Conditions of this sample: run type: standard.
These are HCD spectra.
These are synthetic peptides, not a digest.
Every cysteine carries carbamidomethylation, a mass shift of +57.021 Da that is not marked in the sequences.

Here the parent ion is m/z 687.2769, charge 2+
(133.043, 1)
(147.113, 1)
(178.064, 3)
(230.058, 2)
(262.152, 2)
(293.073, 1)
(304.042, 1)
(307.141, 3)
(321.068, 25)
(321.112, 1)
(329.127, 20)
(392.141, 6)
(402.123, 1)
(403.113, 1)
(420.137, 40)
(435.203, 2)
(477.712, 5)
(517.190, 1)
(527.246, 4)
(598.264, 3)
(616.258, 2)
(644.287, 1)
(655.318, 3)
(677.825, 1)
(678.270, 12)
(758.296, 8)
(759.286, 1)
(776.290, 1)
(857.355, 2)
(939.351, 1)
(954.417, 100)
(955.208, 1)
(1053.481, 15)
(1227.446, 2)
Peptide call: CCVPVCYQCK (99%)
Mods: only the fixed ones
Formula: C55H88N16O17S4
Matched intensity: 86%
Residues the ladder does not order: none
Assigned peaks: 954.417 y7, 420.137 b3, 321.068 b2, 1053.481 y8, 678.270 precursor-H2O(2+), 758.296 y5, 392.141 a3, 477.712 y7(2+), 527.246 y8(2+), 598.264 y4, 307.141 y2, 616.258 b5, 435.203 y3, 1227.446 b9, 857.355 y6, 133.043 a1, 402.123 b3-H2O, 939.351 b7, 293.073 a2, 776.290 b6, 147.113 y1, 517.190 b4